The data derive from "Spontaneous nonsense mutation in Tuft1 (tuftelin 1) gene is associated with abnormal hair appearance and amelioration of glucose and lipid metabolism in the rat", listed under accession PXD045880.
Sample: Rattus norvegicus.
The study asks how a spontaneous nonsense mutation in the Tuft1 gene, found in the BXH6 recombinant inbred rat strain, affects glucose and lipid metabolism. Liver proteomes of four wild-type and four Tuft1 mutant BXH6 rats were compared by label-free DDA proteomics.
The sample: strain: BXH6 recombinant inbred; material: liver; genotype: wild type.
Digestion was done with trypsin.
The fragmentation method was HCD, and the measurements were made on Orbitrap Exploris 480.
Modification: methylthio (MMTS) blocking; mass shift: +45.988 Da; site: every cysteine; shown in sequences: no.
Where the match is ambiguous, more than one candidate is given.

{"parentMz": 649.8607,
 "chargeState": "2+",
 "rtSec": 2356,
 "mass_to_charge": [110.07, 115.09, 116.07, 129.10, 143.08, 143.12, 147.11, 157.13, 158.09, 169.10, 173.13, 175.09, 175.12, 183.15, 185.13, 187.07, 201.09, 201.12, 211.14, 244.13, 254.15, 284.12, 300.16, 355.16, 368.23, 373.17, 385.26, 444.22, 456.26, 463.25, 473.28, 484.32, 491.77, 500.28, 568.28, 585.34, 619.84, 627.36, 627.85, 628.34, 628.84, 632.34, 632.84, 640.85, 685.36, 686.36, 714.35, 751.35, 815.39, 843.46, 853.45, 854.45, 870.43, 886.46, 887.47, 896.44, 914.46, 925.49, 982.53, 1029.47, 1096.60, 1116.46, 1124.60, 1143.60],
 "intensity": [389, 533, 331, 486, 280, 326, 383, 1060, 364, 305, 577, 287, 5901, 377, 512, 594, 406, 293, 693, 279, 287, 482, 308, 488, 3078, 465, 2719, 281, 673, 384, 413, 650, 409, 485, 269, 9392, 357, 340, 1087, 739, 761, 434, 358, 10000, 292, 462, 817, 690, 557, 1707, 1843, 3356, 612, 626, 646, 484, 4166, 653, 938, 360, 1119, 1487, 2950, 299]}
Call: EGIREETVPLR (confidence 99%)
PTMs: none; Chemical formula: C55H95N17O19; Intensity explained: 68%; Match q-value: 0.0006; Protein: Proteasome subunit beta type-1 (Psmb1, P18421); Position in protein: 228-238; Protein's organism: Rattus norvegicus; Precursor neutral mass: 1297.707 Da; Order not fixed by the main ion series: E5-T7, P9-L10
Matched peaks: y1 at 175.12, y3 at 385.26, y4 at 484.32, y7 at 843.46, y8 2+ at 500.28, y10 2+ at 585.34, b2 at 187.07, b3 at 300.16, b4 at 456.26, b7 at 815.39, b8 at 914.46, b10 at 1124.60, y1-NH3 at 158.09, y3-NH3 at 368.23, y8-NH3 at 982.53, y8-NH3 2+ at 491.77, b8-H2O at 896.44, a8 at 886.46, a10 at 1096.60, precursor-H2O 2+ at 640.85, internal TV-CO at 173.13, internal PL-CO at 183.15, internal TV at 201.12, internal PL at 211.14, a8 isotope at 887.47
Probable second peptide in the scan: AETAAPAPDGLAGR (2+, m/z 648.84): b2 at 201.09, b4 at 373.17, y5 at 473.28, y7 at 685.36, y9 at 853.45